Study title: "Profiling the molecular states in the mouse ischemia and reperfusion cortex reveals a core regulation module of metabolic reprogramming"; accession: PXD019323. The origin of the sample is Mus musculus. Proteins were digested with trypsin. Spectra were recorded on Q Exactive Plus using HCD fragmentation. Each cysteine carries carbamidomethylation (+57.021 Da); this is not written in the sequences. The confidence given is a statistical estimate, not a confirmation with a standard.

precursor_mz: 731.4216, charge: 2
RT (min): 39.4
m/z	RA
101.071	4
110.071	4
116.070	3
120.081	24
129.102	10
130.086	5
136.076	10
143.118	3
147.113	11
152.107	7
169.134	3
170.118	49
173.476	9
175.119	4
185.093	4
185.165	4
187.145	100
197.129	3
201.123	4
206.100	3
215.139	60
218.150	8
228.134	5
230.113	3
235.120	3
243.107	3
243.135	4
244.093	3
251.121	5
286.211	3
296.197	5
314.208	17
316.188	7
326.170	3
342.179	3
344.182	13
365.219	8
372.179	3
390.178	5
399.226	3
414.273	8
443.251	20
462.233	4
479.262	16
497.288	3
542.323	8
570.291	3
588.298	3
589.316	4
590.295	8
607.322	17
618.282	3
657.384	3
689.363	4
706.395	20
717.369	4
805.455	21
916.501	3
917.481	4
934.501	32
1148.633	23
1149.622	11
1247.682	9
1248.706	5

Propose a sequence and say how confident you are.
TLVK[hydroxyisobutyryl]EVVQNFAK
Probability: 90%

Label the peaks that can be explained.
147.113 y1 +K, 218.150 y2 +A, 365.219 y3 +F, 479.262 y4 +N, 607.322 y5 +Q, 706.395 y6 +V, 805.455 y7 +V, 934.501 y8 +E, 1148.633 y9 +K[hydroxyisobutyryl], 215.139 b2 +TL, 314.208 b3 +V, 657.384 b5 +K[hydroxyisobutyryl]E, 129.102 y1-H2O, 130.086 y1-NH3, 201.123 y2-NH3, 462.233 y4-NH3, 590.295 y5-NH3, 689.363 y6-NH3, 917.481 y8-NH3, 197.129 b2-H2O, 296.197 b3-H2O, 187.145 a2, 286.211 a3, 228.134 internal-VQ, 243.107 internal-QN, 316.188 internal-K[hydroxyisobutyryl]E-CO, 326.170 internal-K[hydroxyisobutyryl]E-H2O, 342.179 internal-VQN, 344.182 internal-K[hydroxyisobutyryl]E, 390.178 internal-QNF, 443.251 internal-VK[hydroxyisobutyryl]E, 542.323 internal-VK[hydroxyisobutyryl]EV, 101.071 immonium Q, 120.081 immonium F

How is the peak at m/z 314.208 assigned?
The ion b3 accounts for m/z 314.208: the first 3 residues (TLV), charge 1+.